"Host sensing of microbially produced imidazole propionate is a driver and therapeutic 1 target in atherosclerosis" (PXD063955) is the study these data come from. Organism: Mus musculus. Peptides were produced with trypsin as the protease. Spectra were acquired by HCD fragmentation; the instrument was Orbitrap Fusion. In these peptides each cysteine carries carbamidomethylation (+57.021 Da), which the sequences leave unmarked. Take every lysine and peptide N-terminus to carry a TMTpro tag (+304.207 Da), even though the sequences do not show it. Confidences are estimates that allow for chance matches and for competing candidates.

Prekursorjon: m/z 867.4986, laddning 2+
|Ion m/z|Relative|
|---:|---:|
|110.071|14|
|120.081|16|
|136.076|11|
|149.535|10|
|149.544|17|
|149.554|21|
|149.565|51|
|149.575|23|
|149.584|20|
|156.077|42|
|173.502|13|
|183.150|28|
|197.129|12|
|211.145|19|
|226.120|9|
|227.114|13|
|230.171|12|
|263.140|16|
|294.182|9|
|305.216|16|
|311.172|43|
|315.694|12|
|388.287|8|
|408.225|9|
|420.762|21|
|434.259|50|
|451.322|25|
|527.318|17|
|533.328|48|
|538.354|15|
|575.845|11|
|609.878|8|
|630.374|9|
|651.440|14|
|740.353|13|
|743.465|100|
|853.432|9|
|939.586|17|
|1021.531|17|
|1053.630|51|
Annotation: {"743.465": "b4+", "1053.630": "b7+", "434.259": "b1+", "533.328": "b2+", "311.172": "PVN internal", "156.077": "y1+", "939.586": "b6+", "305.216": "whole tag", "110.071": "Imm-H", "227.114": "y2+", "408.225": "PVNP internal"}
ID: EVPLPVNPILMAH [99%]
Modified residues: only the fixed ones; Error: -2.5 ppm; Protein's organism: Mus musculus; Order not fixed by the main ion series: P3-L4, P5-V6, P8-M11